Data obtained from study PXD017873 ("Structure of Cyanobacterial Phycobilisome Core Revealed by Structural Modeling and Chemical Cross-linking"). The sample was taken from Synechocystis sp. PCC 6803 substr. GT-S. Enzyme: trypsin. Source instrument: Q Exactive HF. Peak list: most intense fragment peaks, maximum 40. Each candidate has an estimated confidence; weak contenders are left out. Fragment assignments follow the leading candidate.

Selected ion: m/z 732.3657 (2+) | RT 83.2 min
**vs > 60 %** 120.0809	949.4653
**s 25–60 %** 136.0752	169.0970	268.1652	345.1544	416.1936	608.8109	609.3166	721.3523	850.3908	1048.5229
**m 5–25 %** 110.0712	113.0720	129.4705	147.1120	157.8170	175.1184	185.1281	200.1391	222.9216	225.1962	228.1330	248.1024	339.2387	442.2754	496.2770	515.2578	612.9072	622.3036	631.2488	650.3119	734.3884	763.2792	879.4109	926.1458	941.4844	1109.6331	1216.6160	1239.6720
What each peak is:
147.1120  y1
650.3119  y6
721.3523  y7
850.3908  y8
949.4653  y9
1048.5229  y10
1216.6160  y12
608.8109  y12^2
248.1024  b2
345.1544  b3
416.1936  b4
515.2578  b5
169.0970  internal PA
268.1652  internal PAV
496.2770  internal PAVVE
120.0809  immonium F
609.3166  y12^2 isotope
Match: [Carbamyl]-GFPAVVEAADSMVK
Probability: 85%
Runners-up: none found
PTMs: carbamylation on the N-terminus
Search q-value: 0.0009
Measured neutral mass: 1462.717 Da
Stretches of unproven order: G1-F2, A9-V13